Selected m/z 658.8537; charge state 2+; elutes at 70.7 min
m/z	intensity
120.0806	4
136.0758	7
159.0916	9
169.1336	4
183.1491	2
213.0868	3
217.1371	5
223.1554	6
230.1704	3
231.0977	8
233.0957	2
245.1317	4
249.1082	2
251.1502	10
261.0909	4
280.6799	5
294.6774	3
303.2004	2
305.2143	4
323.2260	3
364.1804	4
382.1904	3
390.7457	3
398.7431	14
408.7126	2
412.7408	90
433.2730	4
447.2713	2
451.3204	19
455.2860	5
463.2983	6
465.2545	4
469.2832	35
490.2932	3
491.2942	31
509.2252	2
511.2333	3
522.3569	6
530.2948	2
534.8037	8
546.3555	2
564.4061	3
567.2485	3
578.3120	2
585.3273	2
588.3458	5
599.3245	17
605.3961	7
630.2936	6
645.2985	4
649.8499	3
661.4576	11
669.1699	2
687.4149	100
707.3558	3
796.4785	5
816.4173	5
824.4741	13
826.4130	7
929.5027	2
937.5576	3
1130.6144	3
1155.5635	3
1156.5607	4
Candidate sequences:
1) [+304.2071]-WPVHLMET, probability 0.99
Mods: a TMTpro tag on the N-terminus | Chemical formula: C55[13C]7H94N12[15N]2O15S | Theoretical neutral mass: 1315.6919 Da | Precursor error: +0.7 ppm | Protein match: Glycogen phosphorylase, muscle form (Pygm, Q9WUB3) | Cleavage: one end was not made by the enzyme
Fragment annotation:
159.0916 imm. W
217.1371 int(LM-CO)
223.1554 int(HL-CO)
231.0977 y(2)-H2O
233.0957 int(ME-CO)
245.1317 int(LM)
249.1082 y(2)
251.1502 int(HL)
261.0909 int(ME)
305.2143 tag ion
382.1904 int(HLM)
412.7408 b(4)^2
447.2713 int(PVHL)
463.2983 a(1)
469.2832 b(5)^2
491.2942 b(1)
511.2333 int(HLME)
534.8037 b(6)^2
578.3120 int(PVHLM)
588.3458 b(2)
599.3245 b(7)^2
630.2936 y(5)
649.8499 precursor-H2O^2
687.4149 b(3)
707.3558 int(PVHLME)
796.4785 a(4)
824.4741 b(4)
826.4130 y(7)
937.5576 b(5)

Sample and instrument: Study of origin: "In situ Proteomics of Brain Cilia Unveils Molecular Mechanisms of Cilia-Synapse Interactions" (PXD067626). This sample is of Mus musculus origin. The sample: extract: streptavidin-enriched biotinylated proteins; fraction: fraction 7. Proteolysis: trypsin. The fragmentation method was HCD.